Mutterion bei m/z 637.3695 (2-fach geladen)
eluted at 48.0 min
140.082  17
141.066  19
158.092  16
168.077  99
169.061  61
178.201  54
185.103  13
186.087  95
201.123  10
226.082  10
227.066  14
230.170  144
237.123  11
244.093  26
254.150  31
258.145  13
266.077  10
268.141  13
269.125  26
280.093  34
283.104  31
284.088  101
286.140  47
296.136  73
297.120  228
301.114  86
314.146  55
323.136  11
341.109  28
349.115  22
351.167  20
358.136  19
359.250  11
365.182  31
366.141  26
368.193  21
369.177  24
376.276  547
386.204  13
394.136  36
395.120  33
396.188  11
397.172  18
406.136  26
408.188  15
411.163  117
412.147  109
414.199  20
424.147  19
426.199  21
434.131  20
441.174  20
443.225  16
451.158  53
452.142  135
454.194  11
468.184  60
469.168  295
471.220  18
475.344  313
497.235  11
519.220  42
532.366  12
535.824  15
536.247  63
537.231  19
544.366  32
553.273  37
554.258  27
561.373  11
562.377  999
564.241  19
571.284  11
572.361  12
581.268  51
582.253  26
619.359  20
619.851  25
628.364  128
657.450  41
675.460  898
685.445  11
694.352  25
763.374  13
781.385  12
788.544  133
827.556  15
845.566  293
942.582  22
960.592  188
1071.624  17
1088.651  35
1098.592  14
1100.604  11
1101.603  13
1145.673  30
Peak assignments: y_1 at 376.28, y_2 at 475.34, y_3 at 562.38, y_4 at 675.46, y_5 at 788.54, y_6 at 845.57, y_7 at 960.59, y_8 at 1088.65, y_9 at 1145.67, b_2 at 186.09, b_3 at 314.15, y_1-17 at 359.25, y_3-18 at 544.37, y_4-18 at 657.45, y_6-18 at 827.56, y_7-18 at 942.58, y_8-17 at 1071.62, y_8-18^2 at 535.82, b_2-18 at 168.08, b_2-17 at 169.06, b_3-18 at 296.14, b_3-17 at 297.12, b_4-18 at 411.16, b_4-17 at 412.15, b_5-18 at 468.18, b_5-17 at 469.17, b_6-18 at 581.27, b_6-17 at 582.25, b_7-18 at 694.35, b_8-18 at 781.39, a_2 at 158.09, precursor-18^2 at 628.36, internal LS at 201.12, internal QD at 244.09, internal DGL at 286.14, internal GQD at 301.11, internal GQDG at 358.14, internal QDGL at 414.20, tag ion at 230.17
Likeliest peptide: QGQDGLLSVK[+229.1629]
Certainty: firm, 99%
Chemical formula: C52[13C]4H97N14[15N]O18
Cleavages seen: 9 of 9
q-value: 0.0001
Precursor neutral mass: 1272.724 Da

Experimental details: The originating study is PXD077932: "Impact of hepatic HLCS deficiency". The sample derives from Mus musculus. Conditions of this sample: run type: fraction series; material: liver; genotype: Hlcs floxed; time: 24 h fasted; tmt mix: eGFP-injected control and iCre-injected Hlcs liver knockout; fraction: 18. Peptides were produced with trypsin as the protease. Precursors were fragmented using HCD; instrument: Orbitrap Fusion Lumos.